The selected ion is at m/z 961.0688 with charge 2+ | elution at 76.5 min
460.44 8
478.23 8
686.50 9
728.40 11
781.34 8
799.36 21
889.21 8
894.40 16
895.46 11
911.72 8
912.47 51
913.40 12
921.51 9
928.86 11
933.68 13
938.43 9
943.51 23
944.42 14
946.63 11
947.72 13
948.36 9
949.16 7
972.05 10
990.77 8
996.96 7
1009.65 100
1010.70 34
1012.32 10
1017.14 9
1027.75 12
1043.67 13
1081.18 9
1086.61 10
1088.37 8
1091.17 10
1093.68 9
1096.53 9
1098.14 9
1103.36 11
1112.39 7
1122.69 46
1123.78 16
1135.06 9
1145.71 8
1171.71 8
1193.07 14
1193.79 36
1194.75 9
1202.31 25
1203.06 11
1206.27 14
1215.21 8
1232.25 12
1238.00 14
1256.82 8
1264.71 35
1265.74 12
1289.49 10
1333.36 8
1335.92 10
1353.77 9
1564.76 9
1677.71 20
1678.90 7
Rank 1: IWGQTAAAIPILSEIIPK
Chance of being right: 0.90
Modifications: none
Mass error: +7.6 ppm
Cleavages seen: 6 of 17
Neutral mass: 1920.123 Da
Order taken from the database: I1-T5, P10-L12, S13-K18
Marked peaks: y6 at 686.50, y9 at 1009.65, y10 at 1122.69, y11 at 1193.79, y12 at 1264.71, y13 at 1335.92, b7 at 728.40, b8-H2O at 781.34, b8 or y7 at 799.36, b9-H2O or y8-H2O at 894.40, y8 or b9 at 912.47, b15 or y15 at 1564.76, y9 M+1 at 1010.70, y10 M+1 at 1123.78, y11 M+1 at 1194.75, y12 M+1 at 1265.74

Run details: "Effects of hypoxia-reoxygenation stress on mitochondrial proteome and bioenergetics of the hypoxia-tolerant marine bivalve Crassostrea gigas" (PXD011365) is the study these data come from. Organism(s): Magallana gigas. Conditions of this sample: material: gill mitochondria. Proteolysis: trypsin. The experiment used CID for fragmentation. MS2 resolution: low (0.5 m/z tolerance).